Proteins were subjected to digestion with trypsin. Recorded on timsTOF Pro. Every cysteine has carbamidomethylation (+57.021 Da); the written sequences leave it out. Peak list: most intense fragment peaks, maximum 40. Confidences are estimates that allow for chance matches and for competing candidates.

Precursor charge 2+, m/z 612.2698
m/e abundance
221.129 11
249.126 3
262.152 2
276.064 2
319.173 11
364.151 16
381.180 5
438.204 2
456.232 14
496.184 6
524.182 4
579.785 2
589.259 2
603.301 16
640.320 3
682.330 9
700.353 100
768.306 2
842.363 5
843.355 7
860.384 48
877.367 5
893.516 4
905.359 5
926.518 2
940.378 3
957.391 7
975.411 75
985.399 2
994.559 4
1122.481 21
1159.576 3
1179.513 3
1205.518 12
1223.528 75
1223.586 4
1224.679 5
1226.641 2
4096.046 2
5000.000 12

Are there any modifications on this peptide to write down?
No reportable modification.

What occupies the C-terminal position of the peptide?
The residue is arginine (R).

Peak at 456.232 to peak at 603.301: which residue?
Observed 147.069, residue mass 147.068, matched to phenylalanine (F).

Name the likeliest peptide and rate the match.
TFDCPFHGSR, 99%

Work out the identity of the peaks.
221.129 a2, 249.126 b2, 262.152 y2, 276.064 int(DC), 319.173 y3, 364.151 b3, 456.232 y4, 496.184 a4, 524.182 b4, 603.301 y5, 700.353 y6, 768.306 b6, 843.355 y7-NH3, 860.384 y7, 877.367 a7, 905.359 b7, 975.411 y8, 1122.481 y9, 1223.528 precursor

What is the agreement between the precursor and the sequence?
By calculation the m/z is 612.2667, which means an error of +5.0 ppm.

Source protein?
Rieske domain-containing protein (EDS130_LOCUS9393, A0A813Z5B1, Adineta ricciae), residues 546 to 555; the same sequence is also encoded elsewhere (other genes: 10).

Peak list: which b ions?
b2, b3, b4, b6 and b7.